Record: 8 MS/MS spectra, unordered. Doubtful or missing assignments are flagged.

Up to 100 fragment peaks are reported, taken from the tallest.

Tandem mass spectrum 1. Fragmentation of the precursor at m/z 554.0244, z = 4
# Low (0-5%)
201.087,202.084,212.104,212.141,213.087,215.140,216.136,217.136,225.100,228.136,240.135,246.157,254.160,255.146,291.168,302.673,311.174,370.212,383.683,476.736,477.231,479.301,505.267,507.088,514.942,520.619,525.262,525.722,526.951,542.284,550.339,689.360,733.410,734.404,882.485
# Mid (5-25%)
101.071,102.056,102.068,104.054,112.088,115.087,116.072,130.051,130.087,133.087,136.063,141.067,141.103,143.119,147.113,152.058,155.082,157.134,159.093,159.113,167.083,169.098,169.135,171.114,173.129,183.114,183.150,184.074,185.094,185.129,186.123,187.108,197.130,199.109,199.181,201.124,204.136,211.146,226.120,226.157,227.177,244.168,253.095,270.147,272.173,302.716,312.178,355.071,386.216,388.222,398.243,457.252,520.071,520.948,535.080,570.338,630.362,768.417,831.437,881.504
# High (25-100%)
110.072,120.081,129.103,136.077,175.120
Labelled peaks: 147.113: y1; 204.136: y2; 291.168: y3; 388.222: y4; 630.362: y7; 831.437: y9; 129.103: y1-18; 130.087: y1-17; 186.123: y2-18; 187.108: y2-17; 370.212: y4-18; 212.141: b2-18; 525.722: b9-18^2; 542.284: b10-98^2; 101.071: imm Q; 112.088: imm R-17
Candidate: KTDRQSNAS[Phospho]ISLSNGGKPSGK isolated at M+1 55% or KTDRQS[Phospho]NASISLSNGGKPSGK isolated at M+1 20% or KT[Phospho]DRQSNASISLSNGGKPSGK isolated at M+1 10% or KTDRQSNASIS[Phospho]LSNGGKPSGK isolated at M+1 5%
Protein's organism: Neurospora crassa
Neutral mass: 2212.068 Da (M+1 peak)

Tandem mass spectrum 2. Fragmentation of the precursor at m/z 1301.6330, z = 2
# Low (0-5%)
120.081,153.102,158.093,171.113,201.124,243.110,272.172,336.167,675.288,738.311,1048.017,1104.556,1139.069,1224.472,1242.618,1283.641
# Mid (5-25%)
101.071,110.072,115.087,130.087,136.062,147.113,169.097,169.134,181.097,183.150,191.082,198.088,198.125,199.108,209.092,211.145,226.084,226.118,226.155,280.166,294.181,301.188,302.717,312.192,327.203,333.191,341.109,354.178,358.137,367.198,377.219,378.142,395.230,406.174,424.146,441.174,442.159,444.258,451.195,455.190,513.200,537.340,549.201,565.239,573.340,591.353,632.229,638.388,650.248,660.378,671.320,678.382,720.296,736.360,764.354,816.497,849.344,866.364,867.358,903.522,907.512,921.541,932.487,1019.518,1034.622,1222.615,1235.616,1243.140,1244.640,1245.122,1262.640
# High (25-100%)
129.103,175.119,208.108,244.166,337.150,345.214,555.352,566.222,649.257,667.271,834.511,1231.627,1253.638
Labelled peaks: 147.113: y1; 244.166: y2; 345.214: y3; 555.352: y5; 736.360: y6; 932.487: y8; 1019.518: y9; 226.118: b2; 354.178: b3; 129.103: y1-18; 130.087: y1-17; 226.155: y2-18; 327.203: y3-18; 537.340: y5-18; 638.388: y6-98; 834.511: y8-98; 921.541: y9-98; 1034.622: y10-98; 208.108: b2-18; 209.092: b2-17; 336.167: b3-18; 337.150: b3-17; 451.195: b4-17; 565.239: b5-18; 566.222: b5-17; 667.271: b6-17; 738.311: b7-17; 866.364: b8-18; 1224.472: b12-18; 101.071: a1; 198.125: a2; 171.113: TP-28 internal; 181.097: TP-18 internal; 183.150: PL-28 internal; 199.108: TP internal; 201.124: IS internal; 211.145: PL internal; 243.110: QN internal; 294.181: PLT-18 internal; 312.192: PLT internal; 358.137: QND internal; 378.142: PVT[Phospho] internal; 455.190: PQND internal
Candidate: QPQNDTAEAGDDLIISPVT[Phospho]PLTPK isolated at M+2 90%
Calculated mass: 2599.2418 Da
Cleavages seen: 9 of 23
Protein's organism: Neurospora crassa
Neutral mass: 2601.251 Da (M+2 peak)
Order not shown by the fragments: Q1-P2, N4-I15, P17-V18, P20-L21

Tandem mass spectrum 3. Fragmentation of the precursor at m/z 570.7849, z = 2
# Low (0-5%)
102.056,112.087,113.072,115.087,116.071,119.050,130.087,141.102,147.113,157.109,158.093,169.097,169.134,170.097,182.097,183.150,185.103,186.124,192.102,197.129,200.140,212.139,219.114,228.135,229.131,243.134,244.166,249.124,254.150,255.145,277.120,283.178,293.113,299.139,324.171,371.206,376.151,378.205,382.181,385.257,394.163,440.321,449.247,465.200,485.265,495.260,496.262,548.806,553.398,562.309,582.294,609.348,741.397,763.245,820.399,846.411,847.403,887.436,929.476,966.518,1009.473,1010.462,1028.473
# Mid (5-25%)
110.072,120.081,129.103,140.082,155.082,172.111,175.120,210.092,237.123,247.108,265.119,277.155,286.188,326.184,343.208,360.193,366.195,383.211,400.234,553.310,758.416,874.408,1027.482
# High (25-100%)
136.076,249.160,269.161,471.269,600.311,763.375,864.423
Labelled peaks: 286.188: y2; 400.234: y3; 471.269: y4; 600.311: y5; 763.375: y6; 864.423: y7; 1027.482: y8; 277.155: b2; 378.205: b3; 172.111: y1-17; 269.161: y2-17; 846.411: y7-18; 847.403: y7-17; 1009.473: y8-18; 1010.462: y8-17; 360.193: b3-18; 249.160: a2; 237.123: YT-28 internal; 247.108: YT-18 internal; 265.119: YT internal; 293.113: YE internal; 376.151: TYE-18 internal; 394.163: TYE internal; 465.200: TYEA internal; 102.056: imm E; 136.076: imm Y
Candidate: LYTYEANPR[Methyl] 30%
Neutral mass: 1139.555 Da

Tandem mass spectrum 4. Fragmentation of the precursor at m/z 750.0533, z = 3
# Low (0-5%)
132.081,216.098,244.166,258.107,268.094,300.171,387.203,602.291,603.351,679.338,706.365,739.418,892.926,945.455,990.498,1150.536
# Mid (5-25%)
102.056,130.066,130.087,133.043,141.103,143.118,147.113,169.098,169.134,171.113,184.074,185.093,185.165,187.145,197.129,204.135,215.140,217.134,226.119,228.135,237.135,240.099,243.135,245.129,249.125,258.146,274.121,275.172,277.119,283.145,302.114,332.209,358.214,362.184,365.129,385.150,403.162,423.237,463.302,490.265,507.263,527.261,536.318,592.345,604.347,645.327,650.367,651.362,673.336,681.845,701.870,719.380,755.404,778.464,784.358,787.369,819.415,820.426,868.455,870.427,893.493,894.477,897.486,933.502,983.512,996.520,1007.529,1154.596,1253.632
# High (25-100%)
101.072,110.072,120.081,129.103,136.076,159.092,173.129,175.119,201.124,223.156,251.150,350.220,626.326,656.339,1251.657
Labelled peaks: 175.119: y1; 423.237: y3; 536.318: y4; 650.367: y5; 778.464: y6; 893.493: y7; 1007.529: y8; 1154.596: y9; 1251.657: y10; 626.326: y10^2; 892.926: y14^2; 350.220: b3; 463.302: b4; 592.345: b5; 739.418: b6; 868.455: b7; 996.520: b8; 990.498: y8-17; 681.845: y11-17^2; 819.415: y13-18^2; 332.209: b3-18; 185.165: a2; 527.261: HIEF internal; 602.291: PFNDK internal; 101.072: imm Q; 102.056: imm E; 110.072: imm H; 120.081: imm F
Candidate: LVHIEFEQPFNDKNITFR isolated at M+1 98%
Calculated mass: 2246.1484 Da
Cleavages seen: 14 of 17
Protein's organism: Neurospora crassa
Neutral mass: 2247.138 Da (M+1 peak)
Order not shown by the fragments: L1-H3, T16-F17

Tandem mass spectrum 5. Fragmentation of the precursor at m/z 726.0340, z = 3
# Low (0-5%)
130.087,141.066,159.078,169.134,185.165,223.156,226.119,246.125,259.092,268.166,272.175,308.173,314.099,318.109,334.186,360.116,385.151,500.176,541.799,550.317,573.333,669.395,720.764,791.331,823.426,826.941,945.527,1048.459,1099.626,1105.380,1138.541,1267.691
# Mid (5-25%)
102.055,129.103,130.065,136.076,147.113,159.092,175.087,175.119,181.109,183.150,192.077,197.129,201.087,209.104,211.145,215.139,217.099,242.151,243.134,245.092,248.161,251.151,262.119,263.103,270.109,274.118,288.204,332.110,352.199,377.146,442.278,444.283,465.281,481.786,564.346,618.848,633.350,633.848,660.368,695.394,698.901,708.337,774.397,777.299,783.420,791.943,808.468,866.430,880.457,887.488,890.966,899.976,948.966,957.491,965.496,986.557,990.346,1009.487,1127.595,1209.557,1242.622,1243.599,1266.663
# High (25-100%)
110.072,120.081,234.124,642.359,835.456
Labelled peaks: 175.119: y1; 442.278: y4; 481.786: y8^2; 1099.626: y9; 550.317: y9^2; 642.359: y11^2; 698.901: y12^2; 791.943: y13^2; 835.456: y14^2; 899.976: y15^2; 957.491: y16^2; 262.119: b2; 377.146: b3; 695.394: y6-17; 541.799: y9-17^2; 633.350: y11-18^2; 633.848: y11-17^2; 783.420: y13-17^2; 826.941: y14-17^2; 890.966: y15-18^2; 245.092: b2-17; 360.116: b3-17; 234.124: a2; 169.134: PV-28 internal; 183.150: IP-28 internal; 197.129: PV internal; 211.145: IP internal; 223.156: HL-28 internal; 246.125: SW-28 internal; 251.151: HL internal; 263.103: FD internal; 268.166: PVA internal; 274.118: SW internal; 314.099: DES-18 internal; 332.110: DES internal; 102.055: imm E; 110.072: imm H; 120.081: imm F; 159.092: imm W
Candidate: NFDESWIPSHHLNRPVAR isolated at M+1 99%
Calculated mass: 2174.0770 Da
Cleavages seen: 10 of 17
Protein's organism: Neurospora crassa
Neutral mass: 2175.080 Da (M+1 peak)
Order not shown by the fragments: N1-F2, P8-S9, H11-R14, P15-A17

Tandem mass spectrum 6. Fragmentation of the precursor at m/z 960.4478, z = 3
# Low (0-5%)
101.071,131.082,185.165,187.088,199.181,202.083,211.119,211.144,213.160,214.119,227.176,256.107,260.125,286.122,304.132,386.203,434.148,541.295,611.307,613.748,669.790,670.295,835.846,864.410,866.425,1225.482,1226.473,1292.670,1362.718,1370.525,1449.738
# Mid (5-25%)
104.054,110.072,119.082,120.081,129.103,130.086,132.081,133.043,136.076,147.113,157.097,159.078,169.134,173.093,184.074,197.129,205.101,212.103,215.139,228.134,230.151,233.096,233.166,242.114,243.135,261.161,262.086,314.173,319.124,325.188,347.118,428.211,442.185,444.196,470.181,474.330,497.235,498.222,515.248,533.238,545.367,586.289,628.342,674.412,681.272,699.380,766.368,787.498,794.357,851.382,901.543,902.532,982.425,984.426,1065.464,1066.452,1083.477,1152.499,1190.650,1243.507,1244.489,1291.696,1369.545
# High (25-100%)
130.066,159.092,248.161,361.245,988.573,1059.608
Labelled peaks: 147.113: y1; 248.161: y2; 361.245: y3; 474.330: y4; 545.367: y5; 674.412: y6; 787.498: y7; 901.543: y8; 988.573: y9; 1059.608: y10; 1190.650: y11; 1291.696: y12; 1362.718: y13; 1449.738: y14; 470.181: b4; 681.272: b6; 794.357: b7; 851.382: b8; 982.425: b9; 1083.477: b10; 1243.507: b11; 129.103: y1-18; 130.086: y1-17; 230.151: y2-18; 1065.464: b10-18; 1066.452: b10-17; 533.238: b10-18^2; 1225.482: b11-18; 1226.473: b11-17; 613.748: b11-17^2; 835.846: b15-18^2; 442.185: a4; 766.368: a7; 131.082: SA-28 internal; 159.078: SA internal; 173.093: AT internal; 184.074: SN-18 internal; 197.129: LT-18 internal; 199.181: LL-28 internal; 202.083: SN internal; 205.101: MT-28 internal; 212.103: PN internal; 215.139: LT internal; 227.176: LL internal; 228.134: NL internal; 233.096: MT internal; 242.114: SAT-18 internal; 243.135: IE internal; 260.125: SAT internal; 262.086: C[Carbamidomethyl]T internal; 286.122: ATM-18 internal; 304.132: ATM internal; 314.173: IEA internal; 319.124: C[Carbamidomethyl]W-28 internal; 325.188: PNL internal; 347.118: C[Carbamidomethyl]W internal; 386.203: ASNI internal; 434.148: C[Carbamidomethyl]WS internal; 104.054: imm M; 110.072: imm H; 133.043: imm C(cam); 159.092: imm W
Candidate: AC[Carbamidomethyl]THPNLGMTC[Carbamidomethyl]WSATMASNIEALLTK isolated at M+1 99%
Calculated mass: 2877.3282 Da
Cleavages seen: 21 of 25
Protein's organism: Neurospora crassa
Neutral mass: 2878.322 Da (M+1 peak)
Order not shown by the fragments: A1-H4, P5-N6

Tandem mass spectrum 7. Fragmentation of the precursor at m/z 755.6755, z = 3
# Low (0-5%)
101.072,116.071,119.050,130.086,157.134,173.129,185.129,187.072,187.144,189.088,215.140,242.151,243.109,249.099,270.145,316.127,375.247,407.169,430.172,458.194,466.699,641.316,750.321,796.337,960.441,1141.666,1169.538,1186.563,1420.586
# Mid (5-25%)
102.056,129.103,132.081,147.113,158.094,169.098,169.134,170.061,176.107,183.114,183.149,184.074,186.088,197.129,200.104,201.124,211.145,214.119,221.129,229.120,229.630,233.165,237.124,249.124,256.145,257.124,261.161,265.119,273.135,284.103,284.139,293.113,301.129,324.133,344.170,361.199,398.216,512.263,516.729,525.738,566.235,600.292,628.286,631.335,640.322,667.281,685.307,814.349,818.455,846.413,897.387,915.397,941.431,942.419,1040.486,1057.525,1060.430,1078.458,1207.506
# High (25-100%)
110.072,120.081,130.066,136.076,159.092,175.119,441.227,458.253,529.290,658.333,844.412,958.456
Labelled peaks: 175.119: y1; 361.199: y2; 458.253: y3; 229.630: y3^2; 529.290: y4; 658.333: y5; 844.412: y6; 958.456: y7; 1057.525: y8; 1186.563: y9; 249.124: b2; 628.286: b5; 685.307: b6; 814.349: b7; 915.397: b8; 1078.458: b9; 1207.506: b10; 158.094: y1-17; 344.170: y2-17; 441.227: y3-17; 512.263: y4-17; 640.322: y5-18; 941.431: y7-17; 1169.538: y9-17; 796.337: b7-18; 897.387: b8-18; 221.129: a2; 600.292: a5; 169.098: AP internal; 187.072: GE internal; 201.124: EV-28 internal; 214.119: VN internal; 229.120: EV internal; 237.124: TY-28 internal; 243.109: NQ internal; 256.145: PW-28 internal; 265.119: TY internal; 273.135: NW-28 internal; 284.139: PW internal; 293.113: YE internal; 301.129: NW internal; 324.133: HGE internal; 430.172: NWE internal; 101.072: imm Q; 102.056: imm E; 110.072: imm H; 120.081: imm F; 136.076: imm Y; 159.092: imm W
Candidate: FTNQHGETYEVNWEAPWR isolated at M+1 99%
Calculated mass: 2263.0083 Da
Cleavages seen: 14 of 17
Protein's organism: Neurospora crassa
Neutral mass: 2264.005 Da (M+1 peak)
Order not shown by the fragments: F1-T2, N3-H5

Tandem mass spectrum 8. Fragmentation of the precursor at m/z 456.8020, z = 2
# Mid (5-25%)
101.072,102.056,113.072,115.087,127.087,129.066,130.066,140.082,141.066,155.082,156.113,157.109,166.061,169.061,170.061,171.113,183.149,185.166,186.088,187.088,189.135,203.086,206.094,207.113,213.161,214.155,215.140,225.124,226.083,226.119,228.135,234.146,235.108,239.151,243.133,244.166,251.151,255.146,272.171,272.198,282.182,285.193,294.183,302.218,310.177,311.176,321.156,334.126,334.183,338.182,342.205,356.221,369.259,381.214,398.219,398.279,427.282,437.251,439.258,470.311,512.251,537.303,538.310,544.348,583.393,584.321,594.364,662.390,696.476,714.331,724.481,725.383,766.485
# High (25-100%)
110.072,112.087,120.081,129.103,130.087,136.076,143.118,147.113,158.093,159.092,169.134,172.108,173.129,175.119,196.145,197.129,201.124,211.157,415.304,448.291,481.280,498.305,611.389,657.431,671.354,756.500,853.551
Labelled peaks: 189.135: y1; 302.218: y2; 415.304: y3; 544.348: y4; 657.431: y5; 756.500: y6; 369.259: b3; 498.305: b4; 611.389: b5; 172.108: y1-17; 285.193: y2-17; 398.279: y3-17; 239.151: b2-17; 481.280: b4-17; 594.364: b5-17; 470.311: a4; 583.393: a5; 448.291: precursor-17^2; 342.205: VIE internal; 356.221: IEL internal; 102.056: imm E; 112.087: imm R-17
Candidate: RVIELLR[Methyl] 85%
Calculated mass: 911.5916 Da
Cleavages seen: 6 of 6
Protein's organism: Neurospora crassa
Neutral mass: 911.589 Da
Order not shown by the fragments: none

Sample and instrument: Biological source: Neurospora crassa. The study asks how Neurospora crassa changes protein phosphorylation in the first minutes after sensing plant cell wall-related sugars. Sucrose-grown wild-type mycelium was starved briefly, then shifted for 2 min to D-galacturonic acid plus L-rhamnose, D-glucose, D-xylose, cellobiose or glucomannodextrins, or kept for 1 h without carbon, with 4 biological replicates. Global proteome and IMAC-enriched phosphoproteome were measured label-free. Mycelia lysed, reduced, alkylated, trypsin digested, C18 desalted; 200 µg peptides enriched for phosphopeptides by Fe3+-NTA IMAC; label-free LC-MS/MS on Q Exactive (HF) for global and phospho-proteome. Proteolysis was carried out with trypsin.